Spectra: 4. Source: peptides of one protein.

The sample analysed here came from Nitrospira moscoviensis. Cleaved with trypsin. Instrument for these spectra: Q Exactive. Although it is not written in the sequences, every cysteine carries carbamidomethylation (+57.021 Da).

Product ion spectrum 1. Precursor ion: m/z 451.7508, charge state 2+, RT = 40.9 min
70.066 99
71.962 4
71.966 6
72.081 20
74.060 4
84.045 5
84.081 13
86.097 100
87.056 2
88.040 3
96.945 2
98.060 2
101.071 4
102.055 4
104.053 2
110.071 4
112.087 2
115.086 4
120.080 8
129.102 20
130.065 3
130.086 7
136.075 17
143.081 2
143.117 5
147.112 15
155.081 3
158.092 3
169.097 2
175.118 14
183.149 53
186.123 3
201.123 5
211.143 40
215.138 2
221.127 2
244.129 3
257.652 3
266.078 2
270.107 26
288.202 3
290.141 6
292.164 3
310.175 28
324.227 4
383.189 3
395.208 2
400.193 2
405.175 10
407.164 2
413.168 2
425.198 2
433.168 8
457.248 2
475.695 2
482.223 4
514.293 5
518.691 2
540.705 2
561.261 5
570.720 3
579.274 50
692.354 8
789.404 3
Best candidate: LPLPGDYK (prob. 0.99)
Annotation: [(70.066, "immonium P"), (84.081, "immonium K-NH3"), (86.097, "immonium L/I"), (88.040, "immonium D"), (129.102, "y1-H2O"), (130.086, "y1-NH3"), (136.075, "immonium Y"), (147.112, "y1"), (155.081, "internal PG"), (183.149, "a2"), (211.143, "b2"), (270.107, "internal PGD"), (290.141, "y5++"), (292.164, "y2-H2O"), (310.175, "y2"), (324.227, "b3"), (383.189, "internal LPGD"), (395.208, "y7++"), (425.198, "y3"), (433.168, "internal PGDY"), (482.223, "y4"), (561.261, "y5-H2O"), (579.274, "y5"), (692.354, "y6"), (789.404, "y7")]

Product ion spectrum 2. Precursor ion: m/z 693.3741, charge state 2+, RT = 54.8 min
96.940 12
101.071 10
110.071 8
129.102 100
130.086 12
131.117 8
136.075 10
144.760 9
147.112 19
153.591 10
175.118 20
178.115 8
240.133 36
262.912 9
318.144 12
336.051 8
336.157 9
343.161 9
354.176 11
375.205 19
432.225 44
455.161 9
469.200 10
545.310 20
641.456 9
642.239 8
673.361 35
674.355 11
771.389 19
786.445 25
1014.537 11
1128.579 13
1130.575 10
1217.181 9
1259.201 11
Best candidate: EKNDLLGALGPMK (prob. 0.99)
Annotation: [(129.102, "y1-H2O"), (130.086, "y1-NH3"), (147.112, "y1"), (240.133, "b2-H2O"), (343.161, "internal NDL"), (354.176, "b3-H2O"), (375.205, "y3"), (432.225, "y4"), (469.200, "b4-H2O"), (545.310, "y5"), (673.361, "y7"), (786.445, "y8")]

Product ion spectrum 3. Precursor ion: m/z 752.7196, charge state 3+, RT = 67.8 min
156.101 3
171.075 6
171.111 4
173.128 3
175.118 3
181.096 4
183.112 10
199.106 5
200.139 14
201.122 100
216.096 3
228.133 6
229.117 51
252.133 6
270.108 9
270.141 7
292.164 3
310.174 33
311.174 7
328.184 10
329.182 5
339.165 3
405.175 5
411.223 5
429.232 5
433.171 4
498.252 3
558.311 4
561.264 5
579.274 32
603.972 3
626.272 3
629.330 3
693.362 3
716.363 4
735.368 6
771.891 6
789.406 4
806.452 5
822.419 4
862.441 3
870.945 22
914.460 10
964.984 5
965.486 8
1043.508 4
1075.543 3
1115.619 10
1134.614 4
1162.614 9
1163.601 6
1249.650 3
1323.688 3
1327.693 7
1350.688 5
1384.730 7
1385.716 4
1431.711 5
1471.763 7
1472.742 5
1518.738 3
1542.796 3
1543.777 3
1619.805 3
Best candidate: DIVTSPTASGPDGRLPLPGDYK (prob. 0.99)
Annotation: [(171.111, "internal PT-CO"), (181.096, "internal PT-H2O"), (199.106, "internal PT"), (201.122, "a2"), (216.096, "internal ASG"), (229.117, "b2"), (252.133, "internal PTA-H2O"), (270.108, "internal GPD"), (270.141, "internal PTA"), (292.164, "y2-H2O"), (310.174, "y2"), (328.184, "b3"), (411.223, "b4-H2O"), (429.232, "b4"), (433.171, "internal PGDY"), (498.252, "b5-H2O"), (558.311, "y10++"), (561.264, "y5-H2O"), (579.274, "y5"), (771.891, "y15++"), (789.406, "y7"), (822.419, "y16++"), (870.945, "y17++"), (914.460, "y18++"), (964.984, "y19++"), (965.486, "y19++ 13C"), (1115.619, "y10"), (1327.693, "y12"), (1542.796, "y15")]

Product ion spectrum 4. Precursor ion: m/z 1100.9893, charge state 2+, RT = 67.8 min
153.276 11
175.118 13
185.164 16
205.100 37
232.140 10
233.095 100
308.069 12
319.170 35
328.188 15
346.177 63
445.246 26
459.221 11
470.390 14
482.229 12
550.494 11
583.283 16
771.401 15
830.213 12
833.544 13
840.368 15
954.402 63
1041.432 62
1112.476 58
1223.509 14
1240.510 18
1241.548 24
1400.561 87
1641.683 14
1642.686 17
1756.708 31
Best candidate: TMLVDQICQASGGPCTYSGR (prob. 0.99)
Annotation: [(175.118, "y1"), (205.100, "a2"), (232.140, "y2"), (233.095, "b2"), (319.170, "y3"), (346.177, "b3"), (445.246, "b4"), (459.221, "internal MLVD"), (482.229, "y4"), (583.283, "y5"), (840.368, "y7"), (954.402, "y9"), (1041.432, "y10"), (1112.476, "y11"), (1223.509, "y12-NH3"), (1240.510, "y12"), (1400.561, "y13"), (1641.683, "y15"), (1642.686, "y15 13C"), (1756.708, "y16")]

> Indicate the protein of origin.
Hemoglobin-like protein HbN (Modular protein) (Modular protein) (NITMOv2_4131, A0A0K2GHS1).

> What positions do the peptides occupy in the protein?
TMLVDQICQASGGPCTYSGR (78-97), EKNDLLGALGPMK (133-145), DIVTSPTASGPDGRLPLPGDYK (147-168), LPLPGDYK (161-168).

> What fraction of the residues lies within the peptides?
The peptides include 55 of the 306 residues of the protein (18%).